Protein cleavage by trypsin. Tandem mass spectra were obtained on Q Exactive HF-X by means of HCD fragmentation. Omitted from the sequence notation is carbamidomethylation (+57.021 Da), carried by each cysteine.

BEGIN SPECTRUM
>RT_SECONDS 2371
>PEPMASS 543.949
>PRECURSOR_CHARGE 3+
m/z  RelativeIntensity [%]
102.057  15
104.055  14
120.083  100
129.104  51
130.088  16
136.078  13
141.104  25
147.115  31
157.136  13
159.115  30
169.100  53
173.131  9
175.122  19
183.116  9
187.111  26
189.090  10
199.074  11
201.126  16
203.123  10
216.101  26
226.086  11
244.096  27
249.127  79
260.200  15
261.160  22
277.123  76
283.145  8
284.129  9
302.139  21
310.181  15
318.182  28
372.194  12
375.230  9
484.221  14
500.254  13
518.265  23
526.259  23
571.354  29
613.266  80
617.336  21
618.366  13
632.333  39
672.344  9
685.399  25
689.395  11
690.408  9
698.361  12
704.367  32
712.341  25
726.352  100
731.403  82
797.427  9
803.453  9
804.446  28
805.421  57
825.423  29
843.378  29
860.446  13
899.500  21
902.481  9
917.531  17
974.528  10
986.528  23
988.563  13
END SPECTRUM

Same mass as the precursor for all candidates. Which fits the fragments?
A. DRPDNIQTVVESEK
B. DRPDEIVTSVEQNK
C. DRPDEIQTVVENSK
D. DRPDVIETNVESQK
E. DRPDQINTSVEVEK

B
b and y ions matched in the spectrum: 2 for A, 9 for B, 4 for C, 4 for D and 3 for E.

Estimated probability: 0.99
Explained peaks: 147.115 y1 +K, 261.160 y2 +N, 518.265 y4 +EQ, 617.336 y5 +V, 704.367 y6 +S, 805.421 y7 +T, 484.221 b4, 613.266 b5 +E, 726.352 b6 +I, 825.423 b7 +V, 129.104 y1-H2O, 130.088 y1-NH3, 372.194 y3-NH3, 500.254 y4-H2O, 698.361 a6, 797.427 a7, 102.057 immonium E
Likely co-fragmented peptide: VSDVNPVDLK, charge 2, m/z 543.31; its peaks: 187.111 b2, 260.200 y2, 302.139 b3, 375.230 y3, 571.354 y5, 685.399 y6, 899.500 y8, 986.528 y9